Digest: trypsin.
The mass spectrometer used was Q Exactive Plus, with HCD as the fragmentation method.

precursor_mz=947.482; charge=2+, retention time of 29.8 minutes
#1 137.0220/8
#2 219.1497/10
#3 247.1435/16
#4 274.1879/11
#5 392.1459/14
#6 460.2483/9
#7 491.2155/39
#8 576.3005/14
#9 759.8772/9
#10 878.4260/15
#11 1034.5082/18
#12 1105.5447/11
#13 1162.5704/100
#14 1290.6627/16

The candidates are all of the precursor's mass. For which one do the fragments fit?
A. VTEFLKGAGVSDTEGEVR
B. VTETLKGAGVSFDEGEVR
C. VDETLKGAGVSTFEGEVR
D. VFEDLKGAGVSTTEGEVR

Answer: D, VFEDLKGAGVSTTEGEVR. Count the b and y ions that match: 2 for A, 2 for B, 2 for C and 10 for D.

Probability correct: 99%
Explained peaks: 274.1879 -> y2; 460.2483 -> y4; 878.4260 -> y8; 1034.5082 -> y10; 1105.5447 -> y11; 1162.5704 -> y12; 1290.6627 -> y13; 759.8772 -> y15^2; 247.1435 -> b2; 491.2155 -> b4; 219.1497 -> a2; 392.1459 -> FED internal